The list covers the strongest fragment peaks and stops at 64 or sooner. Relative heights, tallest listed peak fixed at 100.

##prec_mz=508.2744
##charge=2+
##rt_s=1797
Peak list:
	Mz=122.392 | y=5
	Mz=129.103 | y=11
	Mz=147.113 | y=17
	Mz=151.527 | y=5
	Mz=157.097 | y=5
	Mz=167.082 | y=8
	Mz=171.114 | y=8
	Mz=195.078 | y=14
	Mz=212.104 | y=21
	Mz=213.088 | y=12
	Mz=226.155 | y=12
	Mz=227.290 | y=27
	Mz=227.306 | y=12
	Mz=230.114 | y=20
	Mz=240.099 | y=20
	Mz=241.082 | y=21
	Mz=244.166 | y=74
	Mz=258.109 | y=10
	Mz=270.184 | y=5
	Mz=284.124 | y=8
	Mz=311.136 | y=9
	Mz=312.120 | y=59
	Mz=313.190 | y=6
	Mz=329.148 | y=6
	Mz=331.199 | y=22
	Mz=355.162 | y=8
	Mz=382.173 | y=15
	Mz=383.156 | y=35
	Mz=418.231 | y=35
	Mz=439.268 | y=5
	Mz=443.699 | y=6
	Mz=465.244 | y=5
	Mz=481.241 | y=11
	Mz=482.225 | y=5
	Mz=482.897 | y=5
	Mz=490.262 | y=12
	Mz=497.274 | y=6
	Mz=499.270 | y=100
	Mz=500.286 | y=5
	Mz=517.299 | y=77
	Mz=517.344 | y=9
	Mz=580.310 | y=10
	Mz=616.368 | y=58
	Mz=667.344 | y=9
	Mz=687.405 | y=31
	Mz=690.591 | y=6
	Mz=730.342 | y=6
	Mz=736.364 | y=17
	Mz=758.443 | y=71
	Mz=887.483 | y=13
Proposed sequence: QEAAVVSSPK 99%
Mods: none
Elemental formula: C43H74N12O16
Calculated mass: 1014.5346 Da
Error: -0.3 ppm
Share of listed intensity explained: 79%
Cleavages seen: 9 of 9
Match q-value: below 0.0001
Neutral mass: 1014.534 Da
Order not shown by the fragments: none
Peaks accounted for:
| m/z | ion |
|---|---|
| 499.270 | prec-H2O++ |
| 517.299 | y5 |
| 244.166 | y2 |
| 758.443 | y8 |
| 312.120 | b3-NH3 |
| 616.368 | y6 |
| 418.231 | y4 |
| 383.156 | b4-NH3 |
| 687.405 | y7 |
| 331.199 | y3 |
| 241.082 | b2-NH3 |
| 240.099 | b2-H2O |
| 230.114 | a2 |
| 147.113 | y1 |
| 382.173 | b4-H2O |
| 887.483 | y9 |
| 226.155 | y2-H2O |
| 481.241 | b5-H2O |
| 129.103 | y1-H2O |
| 580.310 | b6-H2O |
| 258.109 | b2 |
| 667.344 | b7-H2O |
| 311.136 | b3-H2O |
| 171.114 | internal-AV |
| 313.190 | y3-H2O |
| 329.148 | b3 |
| 482.225 | b5-NH3 |
| 270.184 | internal-AVV |

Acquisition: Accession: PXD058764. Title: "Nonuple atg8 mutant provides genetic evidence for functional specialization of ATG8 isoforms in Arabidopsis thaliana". Sample from Arabidopsis thaliana. Recorded for this sample: strain: Col-0; material: seedlings, 7-day-old; extract: streptavidin pull-down of biotinylated proteins, on-bead trypsin digest. The digestion used trypsin. Instrument: Orbitrap Exploris 480, HCD.